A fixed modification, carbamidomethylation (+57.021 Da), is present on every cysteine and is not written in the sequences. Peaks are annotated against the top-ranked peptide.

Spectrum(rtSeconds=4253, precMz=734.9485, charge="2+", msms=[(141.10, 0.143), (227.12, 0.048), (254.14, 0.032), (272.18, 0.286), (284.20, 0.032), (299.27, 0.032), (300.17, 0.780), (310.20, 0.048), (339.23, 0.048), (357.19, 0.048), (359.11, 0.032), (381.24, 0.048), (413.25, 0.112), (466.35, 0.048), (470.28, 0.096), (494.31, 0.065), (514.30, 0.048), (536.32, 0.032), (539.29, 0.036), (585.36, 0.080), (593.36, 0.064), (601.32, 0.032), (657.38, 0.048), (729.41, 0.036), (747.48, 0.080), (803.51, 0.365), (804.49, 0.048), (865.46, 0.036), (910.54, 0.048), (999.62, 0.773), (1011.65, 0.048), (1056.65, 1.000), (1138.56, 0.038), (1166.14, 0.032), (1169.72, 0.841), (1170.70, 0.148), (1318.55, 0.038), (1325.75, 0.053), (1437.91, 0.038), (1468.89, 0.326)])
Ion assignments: 593.36 = y5, 803.51 = y7 +PL, 999.62 = y9 +PV, 1056.65 = y10 +G, 1169.72 = y11 +I, 585.36 = y11++, 300.17 = b2 +LW, 413.25 = b3 +I, 470.28 = b4 +G, 272.18 = a2, 1468.89 = prec
Putative peptide: LWIGPVPLVALYK (prob. 90%)
PTMs: none
Monoisotopic mass: 1467.8854 Da
Matched intensity: 76%
Bond coverage: 5 of 12
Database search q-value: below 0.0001
Neutral mass: 1467.882 Da
Residues whose order the peaks leave open: L1-W2, P5-V6, P7-L8, V9-K13

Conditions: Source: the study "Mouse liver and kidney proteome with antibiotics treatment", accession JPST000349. Sample organism: Mus musculus. The study asks how dysbiosis (altered gut flora, for example after antibiotic treatment) changes protein levels in mouse liver and kidney, focusing on drug-metabolizing enzymes and transporters relevant to pharmacokinetics. The digesting enzyme was trypsin. Spectra from TripleTOF 5600.